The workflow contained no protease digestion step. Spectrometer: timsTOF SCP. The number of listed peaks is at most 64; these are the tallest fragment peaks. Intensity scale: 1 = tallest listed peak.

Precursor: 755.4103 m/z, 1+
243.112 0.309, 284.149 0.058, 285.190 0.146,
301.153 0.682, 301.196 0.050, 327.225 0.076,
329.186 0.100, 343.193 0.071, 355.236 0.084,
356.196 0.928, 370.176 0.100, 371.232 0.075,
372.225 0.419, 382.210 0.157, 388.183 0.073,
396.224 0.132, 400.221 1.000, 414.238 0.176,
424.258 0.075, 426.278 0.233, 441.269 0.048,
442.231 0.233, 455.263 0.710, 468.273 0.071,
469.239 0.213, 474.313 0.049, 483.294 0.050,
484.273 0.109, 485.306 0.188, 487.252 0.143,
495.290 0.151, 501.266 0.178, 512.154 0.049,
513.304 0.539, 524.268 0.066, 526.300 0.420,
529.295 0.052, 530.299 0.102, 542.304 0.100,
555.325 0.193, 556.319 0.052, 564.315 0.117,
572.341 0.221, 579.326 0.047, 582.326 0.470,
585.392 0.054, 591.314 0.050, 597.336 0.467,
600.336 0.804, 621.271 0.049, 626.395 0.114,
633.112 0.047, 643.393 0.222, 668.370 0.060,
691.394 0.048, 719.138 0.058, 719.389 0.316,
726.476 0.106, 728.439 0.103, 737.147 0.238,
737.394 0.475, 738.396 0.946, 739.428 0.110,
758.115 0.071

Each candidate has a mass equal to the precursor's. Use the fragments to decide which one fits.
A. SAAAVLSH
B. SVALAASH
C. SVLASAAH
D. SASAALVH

Candidate A, SAAAVLSH. The b and y ions that match come to 10 for A, 5 for B, 4 for C and 5 for D.

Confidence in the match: 99%
Annotation: 243.112 y2, 356.196 y3, 455.263 y4, 526.300 y5, 597.336 y6, 668.370 y7, 301.153 b4, 400.221 b5, 513.304 b6, 600.336 b7, 579.326 y6-18, 382.210 b5-18, 495.290 b6-18, 582.326 b7-18, 372.225 a5, 485.306 a6, 572.341 a7, 737.394 precursor-18, 355.236 AAVL internal, 371.232 AVLS internal